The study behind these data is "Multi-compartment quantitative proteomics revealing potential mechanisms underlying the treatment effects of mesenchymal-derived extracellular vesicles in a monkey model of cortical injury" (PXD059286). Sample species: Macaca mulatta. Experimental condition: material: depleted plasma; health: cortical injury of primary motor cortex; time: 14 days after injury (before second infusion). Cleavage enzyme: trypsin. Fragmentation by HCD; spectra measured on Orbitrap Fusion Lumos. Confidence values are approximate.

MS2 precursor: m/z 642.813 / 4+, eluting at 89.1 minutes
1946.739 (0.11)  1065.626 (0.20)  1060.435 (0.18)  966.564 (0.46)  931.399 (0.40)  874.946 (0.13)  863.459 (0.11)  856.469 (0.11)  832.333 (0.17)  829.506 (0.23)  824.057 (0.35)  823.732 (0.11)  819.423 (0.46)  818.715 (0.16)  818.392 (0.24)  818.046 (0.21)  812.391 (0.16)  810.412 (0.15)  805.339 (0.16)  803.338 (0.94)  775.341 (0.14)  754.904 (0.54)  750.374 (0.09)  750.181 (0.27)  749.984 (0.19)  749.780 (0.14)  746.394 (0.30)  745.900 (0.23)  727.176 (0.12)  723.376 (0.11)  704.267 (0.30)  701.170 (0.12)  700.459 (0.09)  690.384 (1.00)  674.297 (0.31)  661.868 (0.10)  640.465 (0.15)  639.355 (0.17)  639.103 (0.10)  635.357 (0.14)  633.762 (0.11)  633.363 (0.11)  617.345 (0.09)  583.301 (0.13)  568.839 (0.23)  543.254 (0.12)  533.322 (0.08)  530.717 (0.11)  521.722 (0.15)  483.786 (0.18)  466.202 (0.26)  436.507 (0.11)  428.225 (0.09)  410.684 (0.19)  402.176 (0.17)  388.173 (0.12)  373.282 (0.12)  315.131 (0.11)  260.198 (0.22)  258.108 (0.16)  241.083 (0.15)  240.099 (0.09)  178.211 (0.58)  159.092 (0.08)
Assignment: VGDRDMEQEEGGEAVHEVEVIIK (confidence 99%)
Modifications: none
Elemental formula: C107H174N30O41S
Monoisotopic mass: 2567.2173 Da
Order not shown by the fragments: G2-R4, V18-V20, I22-K23
Marked peaks:
1946.739 (0.11)[?]  1065.626 (0.20)[y9]  1060.435 (0.18)[b9]  966.564 (0.46)[y8]  931.399 (0.40)[b8]  874.946 (0.13)[y16-NH3^2+]  863.459 (0.11)[?]  856.469 (0.11)[?]  832.333 (0.17)[?]  829.506 (0.23)[y7]  824.057 (0.35)[?]  823.732 (0.11)[y22^3+]  819.423 (0.46)[y15^2+]  818.715 (0.16)[?]  818.392 (0.24)[?]  818.046 (0.21)[?]  812.391 (0.16)[?]  810.412 (0.15)[y15-H2O^2+]  805.339 (0.16)[?]  803.338 (0.94)[b7]  775.341 (0.14)[a7]  754.904 (0.54)[y14^2+]  750.374 (0.09)[?]  750.181 (0.27)[?]  749.984 (0.19)[?]  749.780 (0.14)[?]  746.394 (0.30)[y14-NH3^2+]  745.900 (0.23)[y14-H2O^2+]  727.176 (0.12)[?]  723.376 (0.11)[?]  704.267 (0.30)[?]  701.170 (0.12)[?]  700.459 (0.09)[y6]  690.384 (1.00)[y13^2+]  674.297 (0.31)[b6]  661.868 (0.10)[y12^2+]  640.465 (0.15)[?]  639.355 (0.17)[?]  639.103 (0.10)[?]  635.357 (0.14)[?]  633.762 (0.11)[?]  633.363 (0.11)[y11^2+]  617.345 (0.09)[?]  583.301 (0.13)[?]  568.839 (0.23)[y10^2+]  543.254 (0.12)[b5]  533.322 (0.08)[y9^2+]  530.717 (0.11)[b9^2+]  521.722 (0.15)[b9-H2O^2+]  483.786 (0.18)[y8^2+]  466.202 (0.26)[b8^2+]  436.507 (0.11)[?]  428.225 (0.09)[b4]  410.684 (0.19)[?]  402.176 (0.17)[b7^2+]  388.173 (0.12)[?]  373.282 (0.12)[y3]  315.131 (0.11)[int(GGEA)]  260.198 (0.22)[y2]  258.108 (0.16)[int(EQ)]  241.083 (0.15)[?]  240.099 (0.09)[int(EQ-H2O)]  178.211 (0.58)[?]  159.092 (0.08)[?]